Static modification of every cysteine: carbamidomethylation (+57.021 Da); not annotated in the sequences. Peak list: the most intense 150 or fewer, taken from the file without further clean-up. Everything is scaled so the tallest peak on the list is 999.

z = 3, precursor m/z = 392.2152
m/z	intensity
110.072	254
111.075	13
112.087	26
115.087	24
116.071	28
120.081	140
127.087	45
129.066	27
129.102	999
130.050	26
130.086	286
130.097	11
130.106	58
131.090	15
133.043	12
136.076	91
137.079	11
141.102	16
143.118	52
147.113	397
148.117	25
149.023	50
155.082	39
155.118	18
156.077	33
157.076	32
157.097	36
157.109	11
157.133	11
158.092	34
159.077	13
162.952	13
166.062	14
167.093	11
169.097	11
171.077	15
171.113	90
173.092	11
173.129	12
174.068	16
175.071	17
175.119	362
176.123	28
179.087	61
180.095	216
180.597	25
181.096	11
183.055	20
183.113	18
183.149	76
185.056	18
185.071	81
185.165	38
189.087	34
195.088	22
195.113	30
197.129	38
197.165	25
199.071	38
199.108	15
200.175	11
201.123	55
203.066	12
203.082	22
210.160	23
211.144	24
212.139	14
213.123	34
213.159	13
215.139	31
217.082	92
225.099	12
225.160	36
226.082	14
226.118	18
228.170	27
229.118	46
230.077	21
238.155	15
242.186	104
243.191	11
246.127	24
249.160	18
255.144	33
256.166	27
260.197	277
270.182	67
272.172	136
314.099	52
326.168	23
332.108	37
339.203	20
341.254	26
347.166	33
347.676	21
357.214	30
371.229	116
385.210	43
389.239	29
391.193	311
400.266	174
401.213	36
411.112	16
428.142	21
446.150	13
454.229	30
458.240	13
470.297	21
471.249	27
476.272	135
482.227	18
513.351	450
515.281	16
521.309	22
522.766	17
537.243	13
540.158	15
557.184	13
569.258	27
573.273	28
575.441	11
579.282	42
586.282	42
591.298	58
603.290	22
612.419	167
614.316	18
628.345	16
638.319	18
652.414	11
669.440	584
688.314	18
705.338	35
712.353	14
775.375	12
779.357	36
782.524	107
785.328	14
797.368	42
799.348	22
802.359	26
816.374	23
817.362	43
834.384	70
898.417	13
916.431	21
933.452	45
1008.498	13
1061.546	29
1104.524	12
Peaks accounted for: 147.113 (y1 +K), 260.197 (y2 +I), 389.239 (y3 +E), 476.272 (y4 +S), 591.298 (y5 +D), 705.338 (y6 +N), 834.384 (y7 +E), 933.452 (y8 +V), 1061.546 (y9 +K), 242.186 (b2 +IK), 341.254 (b3 +V), 470.297 (b4 +E), 129.102 (y1-H2O), 130.086 (y1-NH3), 371.229 (y3-H2O), 688.314 (y6-NH3), 816.374 (y7-H2O), 817.362 (y7-NH3), 916.431 (y8-NH3), 522.766 (y9-NH3^2), 225.160 (b2-NH3), 898.417 (b8-NH3), 314.099 (int DSE-H2O), 332.108 (int DSE), 339.203 (int KVE-H2O), 357.214 (int KVE), 446.150 (int ENDS), 131.090 (y1-NH3 isotope), 148.117 (y1 isotope), 243.191 (b2 isotope)
First choice: IKVENDSEIK
Assignment confidence: 99%
Chemical formula: C50H87N13O19; Monoisotopic mass: 1173.6241 Da; Precursor error: -0.3 ppm; Share of listed intensity explained: 34%; Cleavages seen: 9 of 9; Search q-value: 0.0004; Observed mass: 1173.624 Da; Order not fixed by the main ion series: none

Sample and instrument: Species in the dataset: Spodoptera frugiperda and Trichoplusia ni. Proteins were cut into peptides with trypsin. Peaks come from MaxQuant's processed lists, in which most multiply charged fragments are given as 1+.